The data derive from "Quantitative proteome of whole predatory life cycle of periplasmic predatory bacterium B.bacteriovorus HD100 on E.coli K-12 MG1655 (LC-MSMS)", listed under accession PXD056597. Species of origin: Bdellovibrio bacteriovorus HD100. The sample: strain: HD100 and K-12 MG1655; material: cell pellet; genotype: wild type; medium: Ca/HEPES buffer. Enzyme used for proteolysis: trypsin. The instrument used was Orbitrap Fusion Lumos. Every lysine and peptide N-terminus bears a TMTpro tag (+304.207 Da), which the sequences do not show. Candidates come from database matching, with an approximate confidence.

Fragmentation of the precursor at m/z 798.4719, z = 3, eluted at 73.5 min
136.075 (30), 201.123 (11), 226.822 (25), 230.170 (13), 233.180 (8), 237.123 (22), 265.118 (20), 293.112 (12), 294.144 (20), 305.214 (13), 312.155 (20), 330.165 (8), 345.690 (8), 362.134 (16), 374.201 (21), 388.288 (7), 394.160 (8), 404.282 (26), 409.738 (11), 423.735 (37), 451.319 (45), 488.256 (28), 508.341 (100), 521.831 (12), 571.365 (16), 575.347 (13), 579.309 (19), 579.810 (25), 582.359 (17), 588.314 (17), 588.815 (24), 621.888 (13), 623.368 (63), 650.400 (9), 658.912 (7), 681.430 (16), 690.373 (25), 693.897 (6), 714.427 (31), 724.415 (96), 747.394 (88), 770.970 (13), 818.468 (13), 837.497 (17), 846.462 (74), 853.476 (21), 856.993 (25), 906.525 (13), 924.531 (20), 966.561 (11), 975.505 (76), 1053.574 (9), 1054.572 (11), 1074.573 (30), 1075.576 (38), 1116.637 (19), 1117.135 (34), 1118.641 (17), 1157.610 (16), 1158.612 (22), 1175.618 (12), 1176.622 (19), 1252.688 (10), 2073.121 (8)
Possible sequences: {"GKFTVTGQLGDVMK": "99%"}
PTMs: only the fixed ones
Monoisotopic mass: 2392.3970 Da
Error: -1.3 ppm
Explained intensity: 17%
Species: Bdellovibrio bacteriovorus
Precursor neutral mass: 2392.394 Da
Assignments:
136.075 30 unassigned
201.123 11 unassigned
226.822 25 unassigned
230.170 13 unassigned
233.180 8 unassigned
237.123 22 unassigned
265.118 20 unassigned
293.112 12 unassigned
294.144 20 unassigned
305.214 13 intact tag
312.155 20 unassigned
330.165 8 unassigned
345.690 8 unassigned
362.134 16 unassigned
374.201 21 unassigned
388.288 7 unassigned
394.160 8 unassigned
404.282 26 unassigned
409.738 11 unassigned
423.735 37 unassigned
451.319 45 y1
488.256 28 unassigned
508.341 100 unassigned
521.831 12 b4^2
571.365 16 b5^2
575.347 13 unassigned
579.309 19 unassigned
579.810 25 unassigned
582.359 17 y2
588.314 17 unassigned
588.815 24 unassigned
621.888 13 b6^2
623.368 63 unassigned
650.400 9 b7^2
658.912 7 unassigned
681.430 16 y3
690.373 25 unassigned
693.897 6 unassigned
714.427 31 b8^2
724.415 96 unassigned
747.394 88 unassigned
770.970 13 b9^2
818.468 13 unassigned
837.497 17 unassigned
846.462 74 unassigned
853.476 21 y5
856.993 25 b11^2
906.525 13 b12^2
924.531 20 unassigned
966.561 11 y6
975.505 76 unassigned
1053.574 9 unassigned
1054.572 11 unassigned
1074.573 30 unassigned
1075.576 38 unassigned
1116.637 19 unassigned
1117.135 34 unassigned
1118.641 17 unassigned
1157.610 16 unassigned
1158.612 22 unassigned
1175.618 12 unassigned
1176.622 19 unassigned
1252.688 10 y9
2073.121 8 unassigned
Likely also present: VGNDGVEVTYESLTDGK (3+, m/z 797.76): 508.341 (y2); 575.347 (b3); 623.368 (y3); 690.373 (b4); 724.415 (y4); 747.394 (b5); 837.497 (y5); 846.462 (b6); 924.531 (y6); 975.505 (b7); 1053.574 (y7); 1074.573 (b8); 1175.618 (b9)